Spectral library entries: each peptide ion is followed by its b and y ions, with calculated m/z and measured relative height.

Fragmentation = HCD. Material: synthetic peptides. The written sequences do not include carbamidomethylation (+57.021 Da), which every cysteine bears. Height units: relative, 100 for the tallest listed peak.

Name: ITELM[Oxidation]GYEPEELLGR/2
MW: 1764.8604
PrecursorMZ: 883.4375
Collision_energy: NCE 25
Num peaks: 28
175.119 3 y1
215.139 10 b2
232.140 23 y2
344.182 27 b3
345.224 13 y3
457.266 14 b4
458.309 10 y4
587.351 6 y5
604.301 17 b5
655.308 12 y11(2+)
661.323 5 b6
711.850 24 y12(2+)
716.394 2 y6
776.372 8 y13(2+)
813.446 100 y7
824.386 11 b7
826.895 9 y14(2+)
942.489 51 y8
953.428 17 b8
1105.552 19 y9
1162.574 86 y10
1179.524 1 b10
1308.566 2 b11
1309.609 47 y11
1421.651 3 b12
1422.693 11 y12
1534.734 3 b13
1551.736 5 y13

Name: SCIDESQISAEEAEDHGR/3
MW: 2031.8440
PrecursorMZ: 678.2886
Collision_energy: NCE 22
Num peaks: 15
248.070 61 b2
361.154 12 b3
476.181 5 b4
550.734 7 y10(2+)
605.224 3 b5
607.276 4 y11(2+)
671.305 5 y12(2+)
684.306 1 y6
714.821 20 y13(2+)
779.342 16 y14(2+)
813.349 1 y7
836.856 84 y15(2+)
893.398 100 y16(2+)
942.391 1 y8
1100.460 4 y10

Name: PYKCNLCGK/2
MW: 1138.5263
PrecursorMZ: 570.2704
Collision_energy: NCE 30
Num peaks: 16
147.113 14 y1
204.134 28 y2
261.123 28 b2
364.165 20 y3
389.218 7 b3
440.212 36 y7(2+)
477.249 7 y4
521.744 40 y8(2+)
549.249 5 b4
591.292 12 y5
663.292 2 b5
751.323 67 y6
776.376 8 b6
879.418 100 y7
936.407 10 b7
1042.481 40 y8

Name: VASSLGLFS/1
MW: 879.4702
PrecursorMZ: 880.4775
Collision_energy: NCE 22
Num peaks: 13
253.118 5 y2
258.145 2 b3
345.177 4 b4
366.202 1 y3
423.224 5 y4
458.261 34 b5
515.282 23 b6
536.308 13 y5
623.340 12 y6
628.366 100 b7
710.372 24 y7
775.435 65 b8
781.409 2 y8

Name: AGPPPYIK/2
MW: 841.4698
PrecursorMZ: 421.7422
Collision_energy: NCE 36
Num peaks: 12
129.066 13 b2
147.113 25 y1
226.119 47 b3
260.197 19 y2
260.660 2 y4(2+)
309.186 19 y5(2+)
357.713 8 y6(2+)
423.260 11 y3
520.313 48 y4
617.366 100 y5
714.419 5 y6
771.440 1 y7